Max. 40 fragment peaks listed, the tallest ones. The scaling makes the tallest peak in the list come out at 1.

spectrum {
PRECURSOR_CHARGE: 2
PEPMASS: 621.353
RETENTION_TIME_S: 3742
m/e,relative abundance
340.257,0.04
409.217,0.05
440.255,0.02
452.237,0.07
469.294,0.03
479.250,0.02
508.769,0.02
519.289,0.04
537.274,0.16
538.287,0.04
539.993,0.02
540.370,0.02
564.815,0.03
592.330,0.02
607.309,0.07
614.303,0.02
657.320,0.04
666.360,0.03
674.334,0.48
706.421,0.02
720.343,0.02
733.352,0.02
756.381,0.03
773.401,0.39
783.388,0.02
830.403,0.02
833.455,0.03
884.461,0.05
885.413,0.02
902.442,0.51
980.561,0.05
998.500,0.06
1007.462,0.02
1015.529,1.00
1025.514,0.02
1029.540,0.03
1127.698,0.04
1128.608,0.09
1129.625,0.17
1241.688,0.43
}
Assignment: LILEVHQFSR
How sure: very high, 99%
Formula: C57H92N16O15
Calculated monoisotopic mass: 1240.6928 Da
Intensity explained: 79%
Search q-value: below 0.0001
Protein: Spectrin beta chain, non-erythrocytic 1 (SPTBN1, Q01082)
Precursor neutral mass: 1240.691 Da
Order taken from the database: S9-R10
What each peak is: 1015.529 y8, 902.442 y7, 674.334 y5, 1241.688 precursor, 773.401 y6, 537.274 y4, 1128.608 y9, 998.500 y8-NH3, 409.217 y3, 980.561 b8, 340.257 b3, 564.815 y9++, 469.294 b4, 756.381 y6-NH3, 885.413 y7-NH3

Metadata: The sample was obtained from Homo sapiens. The digest was prepared with trypsin. The instrument was timsTOF Pro 2.